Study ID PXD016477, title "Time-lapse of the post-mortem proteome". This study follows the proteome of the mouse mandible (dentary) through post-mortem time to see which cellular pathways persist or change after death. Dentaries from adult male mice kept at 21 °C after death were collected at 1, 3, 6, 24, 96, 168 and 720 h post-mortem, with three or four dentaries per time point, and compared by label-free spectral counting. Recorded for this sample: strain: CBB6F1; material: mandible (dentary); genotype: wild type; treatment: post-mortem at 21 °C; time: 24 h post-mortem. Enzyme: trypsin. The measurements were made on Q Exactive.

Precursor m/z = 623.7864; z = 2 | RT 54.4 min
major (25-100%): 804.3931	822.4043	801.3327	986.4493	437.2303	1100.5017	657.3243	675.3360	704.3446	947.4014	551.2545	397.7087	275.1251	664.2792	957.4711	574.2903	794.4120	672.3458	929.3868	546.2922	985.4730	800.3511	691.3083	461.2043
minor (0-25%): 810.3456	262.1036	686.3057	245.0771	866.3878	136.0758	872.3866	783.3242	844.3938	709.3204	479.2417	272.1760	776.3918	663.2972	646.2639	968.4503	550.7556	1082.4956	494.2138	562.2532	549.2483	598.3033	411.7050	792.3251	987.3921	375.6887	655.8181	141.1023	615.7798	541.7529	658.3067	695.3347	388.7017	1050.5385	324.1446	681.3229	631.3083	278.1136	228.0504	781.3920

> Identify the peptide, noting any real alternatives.
IWHHTFYNE - 0.99

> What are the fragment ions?
  262.1036 y_2+
  810.3456 y_6+
  947.4014 y_7+
  437.2303 b_3+
  574.2903 b_4+
  675.3360 b_5+
  822.4043 b_6+
  411.7050 b_6++
  985.4730 b_7+
  245.0771 y_2-NH3+
  792.3251 y_6-H2O+
  929.3868 y_7-H2O+
  657.3243 b_5-H2O+
  804.3931 b_6-H2O+
  1082.4956 b_8-NH3+
  272.1760 a_2+
  546.2922 a_4+
  794.4120 a_6+
  957.4711 a_7+
  461.2043 int. WHH
  549.2483 int. HTFY
  562.2532 int. WHHT
  136.0758 immonium Y

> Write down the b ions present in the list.
b3, b4, b5, b6 and b7.

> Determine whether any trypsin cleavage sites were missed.
No site was missed.